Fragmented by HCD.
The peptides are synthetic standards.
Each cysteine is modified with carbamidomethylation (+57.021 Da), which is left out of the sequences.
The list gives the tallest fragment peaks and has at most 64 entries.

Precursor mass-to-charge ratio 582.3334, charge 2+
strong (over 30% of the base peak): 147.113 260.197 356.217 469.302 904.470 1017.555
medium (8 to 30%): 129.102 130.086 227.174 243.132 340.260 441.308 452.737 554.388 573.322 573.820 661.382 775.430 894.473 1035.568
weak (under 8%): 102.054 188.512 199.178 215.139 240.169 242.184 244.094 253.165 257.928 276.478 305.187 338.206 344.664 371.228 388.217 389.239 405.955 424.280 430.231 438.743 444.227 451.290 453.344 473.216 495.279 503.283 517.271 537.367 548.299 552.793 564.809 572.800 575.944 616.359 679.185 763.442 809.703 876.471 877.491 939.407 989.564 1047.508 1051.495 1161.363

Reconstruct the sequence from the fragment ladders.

The precursor, m/z 582.3334 with charge state 2+, has neutral mass 1162.652 Da.

Reading the y ions from the C-terminus, with water plus a proton (19.018) as the start:
y1 147.113: +128.095 = K
y2 260.197: +113.084 = L/I
y3 389.239: +129.042 = E
y4 503.283: +114.044 = N
y5 616.359: +113.076 = L/I
y6 763.442: +147.083 = F
y7 894.473: +131.031 = M
Taking the last y ion from MH+ leaves 269.19 = maybe L/I + R; order not shown

With a proton (1.007) as the starting point, the b ladder from the N-terminus reads:
b? 548.299: +547.292 = residues left unassigned
b? 661.382: +113.083 = L/I
b? 775.430: +114.048 = N
b? 904.470: +129.040 = E
b? 1017.555: +113.085 = L/I
Delta (MH+ - H2O - last b): 128.09 = K

These singly charged ions give only part of the sequence: <269.19>MFLNELK. Mass does not tell L from I, so L stands for either.

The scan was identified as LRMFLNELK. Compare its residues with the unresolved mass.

LR accounts for the 269.19 gap (calc. 269.185).
Its calculated mass is 1162.653 Da, and the precursor gives 1162.652.

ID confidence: firm, 99%
Marked peaks: b7 at 904.470 | b8 at 1017.555 | y1 at 147.113 | y2 at 260.197 | parent-NH3++ at 573.820 | y1-H2O at 129.102 | b6 at 775.430 | b7++ at 452.737 | b5 at 661.382 | parent-H2O++ at 573.322 | y1-NH3 at 130.086 | internal-EL at 243.132 | y7 at 894.473 | y7-H2O at 876.471 | b2-NH3 at 253.165 | b7-NH3++ at 444.227 | a8 at 989.564 | y4 at 503.283 | y3 at 389.239 | b6++ at 388.217 | y8-NH3++ at 517.271 | b4 at 548.299 | internal-NE at 244.094 | Imm-E at 102.054 | y2-H2O at 242.184 | y5 at 616.359 | internal-EL-CO at 215.139 | y6 at 763.442 | y3-H2O at 371.228